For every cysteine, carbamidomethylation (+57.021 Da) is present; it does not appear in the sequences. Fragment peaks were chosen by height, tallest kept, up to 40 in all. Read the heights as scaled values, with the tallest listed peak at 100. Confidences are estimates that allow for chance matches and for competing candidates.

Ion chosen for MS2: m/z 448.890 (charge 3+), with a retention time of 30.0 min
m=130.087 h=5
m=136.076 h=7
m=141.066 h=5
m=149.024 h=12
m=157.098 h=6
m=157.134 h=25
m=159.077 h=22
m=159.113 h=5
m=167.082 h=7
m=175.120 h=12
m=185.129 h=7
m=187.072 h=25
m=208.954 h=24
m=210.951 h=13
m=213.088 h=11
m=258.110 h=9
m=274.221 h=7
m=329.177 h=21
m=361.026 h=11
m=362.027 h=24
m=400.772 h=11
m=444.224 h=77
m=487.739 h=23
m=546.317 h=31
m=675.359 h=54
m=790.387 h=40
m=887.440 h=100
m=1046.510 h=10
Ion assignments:
175.120	y1
546.317	y4
675.359	y5
790.387	y6
887.440	y7
444.224	y7^2
487.739	y8^2
185.129	b2
329.177	y5-H2O^2
157.134	a2
141.066	int. AS-H2O
159.077	int. AS
187.072	int. AD
213.088	int. PD
258.110	int. ADA
Leading candidate: IADASPDEGWKR [0.99]
Modified residues: none; Elemental formula: C58H89N17O20; Cleavages seen: 7 of 11; Organism: Mus musculus

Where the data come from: The sample was prepared from Mus musculus. The study examines homozygous knock-in mice carrying the myofibrillar myopathy-associated filamin C p.W2711X truncation to uncover mechanisms of sarcomeric lesion formation. Type I and type II fibers were laser-microdissected from soleus muscle of homozygous and wild-type mice and compared by label-free spectral-counting proteomics. Recorded for this sample: material: soleus muscle fiber sarcoplasm, laser-microdissected; extract: tryptic digest. The protease here was trypsin. Instrument: Q Exactive.